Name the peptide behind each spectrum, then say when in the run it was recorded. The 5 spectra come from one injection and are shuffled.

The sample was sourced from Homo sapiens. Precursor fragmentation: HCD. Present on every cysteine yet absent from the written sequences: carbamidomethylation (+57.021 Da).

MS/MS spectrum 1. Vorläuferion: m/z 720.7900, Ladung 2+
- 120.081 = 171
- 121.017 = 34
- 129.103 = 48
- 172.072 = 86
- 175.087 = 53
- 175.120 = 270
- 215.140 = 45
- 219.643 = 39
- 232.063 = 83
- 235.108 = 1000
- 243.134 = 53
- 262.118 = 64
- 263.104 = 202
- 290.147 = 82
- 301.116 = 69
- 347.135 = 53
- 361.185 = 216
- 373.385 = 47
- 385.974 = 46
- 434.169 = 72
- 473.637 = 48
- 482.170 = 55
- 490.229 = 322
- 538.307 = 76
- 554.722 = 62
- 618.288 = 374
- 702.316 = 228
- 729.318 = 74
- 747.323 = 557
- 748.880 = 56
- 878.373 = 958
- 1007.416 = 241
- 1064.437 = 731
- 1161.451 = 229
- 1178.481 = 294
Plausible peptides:
1. DFNGEMEQEADR: 99%
Assigned peaks: 120.081 [F immonium] | 172.072 [int(NG)] | 175.120 [y1] | 235.108 [a2] | 262.118 [int(FN)] | 263.104 [b2] | 290.147 [y2] | 301.116 [int(NGE)] | 361.185 [y3] | 434.169 [b4] | 490.229 [y4] | 618.288 [y5] | 729.318 [y6-H2O] | 747.323 [y6] | 878.373 [y7] | 1007.416 [y8] | 1064.437 [y9] | 1161.451 [y10-NH3] | 1178.481 [y10]
RT (min): 33.9

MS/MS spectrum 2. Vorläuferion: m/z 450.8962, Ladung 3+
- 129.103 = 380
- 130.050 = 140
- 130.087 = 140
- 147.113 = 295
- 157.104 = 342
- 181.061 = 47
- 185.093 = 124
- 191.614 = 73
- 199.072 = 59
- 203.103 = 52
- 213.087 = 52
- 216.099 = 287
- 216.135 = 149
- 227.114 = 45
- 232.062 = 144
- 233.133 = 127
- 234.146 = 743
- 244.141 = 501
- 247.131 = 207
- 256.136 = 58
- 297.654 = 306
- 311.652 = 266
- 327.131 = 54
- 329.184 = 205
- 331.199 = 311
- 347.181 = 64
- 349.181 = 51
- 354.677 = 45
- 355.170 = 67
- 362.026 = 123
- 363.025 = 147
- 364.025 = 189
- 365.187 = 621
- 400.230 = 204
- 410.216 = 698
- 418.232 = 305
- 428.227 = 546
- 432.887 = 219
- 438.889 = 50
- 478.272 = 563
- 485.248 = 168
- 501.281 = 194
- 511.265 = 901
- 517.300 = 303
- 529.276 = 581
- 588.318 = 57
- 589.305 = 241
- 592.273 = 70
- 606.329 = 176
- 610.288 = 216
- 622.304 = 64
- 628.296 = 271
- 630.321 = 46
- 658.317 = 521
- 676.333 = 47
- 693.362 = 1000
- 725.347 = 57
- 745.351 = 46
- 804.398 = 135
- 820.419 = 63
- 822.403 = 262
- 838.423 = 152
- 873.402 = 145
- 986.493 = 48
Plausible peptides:
1. RSPSTESQLMSK: 99%
Assigned peaks: 129.103 [y1-H2O] | 130.087 [y1-NH3] | 147.113 [y1] | 185.093 [int(SP)] | 216.099 [int(SQ)] | 216.135 [y2-H2O] | 227.114 [b2-NH3] | 234.146 [y2] | 244.141 [b2] | 256.136 [b5-H2O++] | 329.184 [int(SQL)] | 347.181 [y6++] | 365.187 [y3] | 400.230 [a4] | 410.216 [b4-H2O] | 428.227 [b4] | 478.272 [y4] | 501.281 [a5] | 511.265 [b5-H2O] | 529.276 [b5] | 588.318 [y5-H2O] | 589.305 [y5-NH3] | 606.329 [y5] | 630.321 [a6] | 658.317 [b6] | 676.333 [y6-NH3] | 693.362 [y6] | 745.351 [b7] | 804.398 [y7-H2O] | 822.403 [y7] | 873.402 [b8] | 986.493 [b9]
RT (min): 26.9

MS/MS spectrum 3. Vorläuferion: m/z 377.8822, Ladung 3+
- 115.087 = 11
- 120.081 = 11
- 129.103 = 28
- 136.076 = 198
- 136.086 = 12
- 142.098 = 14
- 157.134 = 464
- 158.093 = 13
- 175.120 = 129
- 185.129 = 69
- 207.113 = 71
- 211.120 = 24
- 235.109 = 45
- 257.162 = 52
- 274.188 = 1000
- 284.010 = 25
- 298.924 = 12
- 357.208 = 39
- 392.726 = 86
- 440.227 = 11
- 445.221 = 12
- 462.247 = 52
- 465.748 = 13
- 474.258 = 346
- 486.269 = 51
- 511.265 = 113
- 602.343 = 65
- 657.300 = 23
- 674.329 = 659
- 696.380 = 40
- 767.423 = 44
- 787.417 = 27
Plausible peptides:
1. AIYAARPDVR: 99%
Assigned peaks: 136.076 [Y immonium] | 157.134 [a2] | 158.093 [y1-NH3] | 175.120 [y1] | 185.129 [b2] | 207.113 [int(YA-CO)] | 235.109 [int(YA)] | 257.162 [y2-NH3] | 274.188 [y2] | 357.208 [y6++] | 392.726 [y7++] | 440.227 [int(ARPD)] | 462.247 [int(YAAR)] | 465.748 [y8-NH3++] | 474.258 [y8++] | 486.269 [y4] | 696.380 [y6-NH3] | 767.423 [y7-NH3]
RT (min): 29.1

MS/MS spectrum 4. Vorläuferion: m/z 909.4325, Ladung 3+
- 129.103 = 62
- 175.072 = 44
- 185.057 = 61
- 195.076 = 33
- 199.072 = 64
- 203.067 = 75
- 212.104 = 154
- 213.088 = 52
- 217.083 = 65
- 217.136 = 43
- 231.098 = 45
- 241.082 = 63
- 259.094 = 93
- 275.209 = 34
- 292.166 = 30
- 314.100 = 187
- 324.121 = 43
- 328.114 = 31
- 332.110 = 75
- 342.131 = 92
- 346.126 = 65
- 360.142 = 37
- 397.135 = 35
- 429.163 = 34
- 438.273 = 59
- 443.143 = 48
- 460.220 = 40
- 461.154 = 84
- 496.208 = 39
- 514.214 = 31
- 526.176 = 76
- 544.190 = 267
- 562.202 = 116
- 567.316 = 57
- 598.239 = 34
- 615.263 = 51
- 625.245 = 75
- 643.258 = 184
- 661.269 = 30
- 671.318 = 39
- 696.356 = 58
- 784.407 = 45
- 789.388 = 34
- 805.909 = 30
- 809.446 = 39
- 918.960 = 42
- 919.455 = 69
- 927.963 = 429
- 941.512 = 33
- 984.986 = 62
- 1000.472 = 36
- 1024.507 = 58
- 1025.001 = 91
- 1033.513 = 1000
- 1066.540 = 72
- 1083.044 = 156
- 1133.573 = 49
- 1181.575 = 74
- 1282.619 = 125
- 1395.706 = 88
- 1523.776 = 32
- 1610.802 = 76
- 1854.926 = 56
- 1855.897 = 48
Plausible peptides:
1. DSEETVPNPFSQLTDQELEEYKK: 99%
Assigned peaks: 129.103 [y1-H2O] | 175.072 [a2] | 185.057 [b2-H2O] | 199.072 [int(SE-H2O)] | 203.067 [b2] | 212.104 [int(PN)] | 213.088 [int(ET-H2O)] | 217.083 [int(SE)] | 231.098 [int(ET)] | 241.082 [int(EE-H2O)] | 259.094 [int(EE)] | 275.209 [y2] | 292.166 [int(YK)] | 314.100 [b3-H2O] | 328.114 [int(SEE-H2O)] | 332.110 [b3] | 342.131 [int(EET-H2O)] | 346.126 [int(SEE)] | 360.142 [int(EET)] | 438.273 [y3] | 443.143 [b4-H2O] | 460.220 [int(PFSQ)] | 461.154 [b4] | 544.190 [b5-H2O] | 562.202 [b5] | 567.316 [y4] | 643.258 [b6-H2O] | 661.269 [b6] | 671.318 [int(PNPFSQ)] | 696.356 [y5] | 805.909 [y13++] | 809.446 [y6] | 918.960 [y15-H2O++] | 919.455 [y15-NH3++] | 927.963 [y15++] | 984.986 [y16++] | 1024.507 [y17-H2O++] | 1025.001 [y17-NH3++] | 1033.513 [y17++] | 1066.540 [y8] | 1083.044 [y18++] | 1133.573 [y19++] | 1181.575 [y9] | 1282.619 [y10] | 1395.706 [y11] | 1523.776 [y12] | 1610.802 [y13] | 1854.926 [y15]
RT (min): 53.5

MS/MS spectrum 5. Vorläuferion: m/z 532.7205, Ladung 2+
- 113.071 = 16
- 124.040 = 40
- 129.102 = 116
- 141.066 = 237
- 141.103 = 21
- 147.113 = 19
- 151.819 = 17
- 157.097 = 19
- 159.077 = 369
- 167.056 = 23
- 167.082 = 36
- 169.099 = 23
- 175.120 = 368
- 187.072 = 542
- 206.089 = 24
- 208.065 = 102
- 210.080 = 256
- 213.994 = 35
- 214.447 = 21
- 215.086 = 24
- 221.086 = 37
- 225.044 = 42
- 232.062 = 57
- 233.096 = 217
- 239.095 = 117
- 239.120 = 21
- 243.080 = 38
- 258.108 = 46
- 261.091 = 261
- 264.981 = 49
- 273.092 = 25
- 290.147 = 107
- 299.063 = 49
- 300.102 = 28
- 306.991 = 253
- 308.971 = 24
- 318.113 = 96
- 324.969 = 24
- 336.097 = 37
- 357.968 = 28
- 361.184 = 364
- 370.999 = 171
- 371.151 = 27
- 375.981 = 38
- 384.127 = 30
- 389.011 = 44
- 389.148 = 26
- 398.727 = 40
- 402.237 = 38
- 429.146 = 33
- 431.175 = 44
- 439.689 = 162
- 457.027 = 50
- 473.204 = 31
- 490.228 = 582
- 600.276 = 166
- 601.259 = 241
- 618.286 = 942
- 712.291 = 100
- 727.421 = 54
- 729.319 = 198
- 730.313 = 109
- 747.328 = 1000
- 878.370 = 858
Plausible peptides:
1. GEMEQEADR: 99%
Assigned peaks: 159.077 [a2] | 175.120 [y1] | 187.072 [b2] | 233.096 [int(EM-CO)] | 243.080 [int(EM-H2O)] | 258.108 [int(EQ)] | 261.091 [int(EM)] | 290.147 [y2] | 300.102 [b3-H2O] | 318.113 [b3] | 361.184 [y3] | 389.148 [int(MEQ)] | 429.146 [b4-H2O] | 431.175 [y7-NH3++] | 439.689 [y7++] | 473.204 [y4-NH3] | 490.228 [y4] | 600.276 [y5-H2O] | 601.259 [y5-NH3] | 618.286 [y5] | 729.319 [y6-H2O] | 747.328 [y6] | 878.370 [y7]
RT (min): 24.0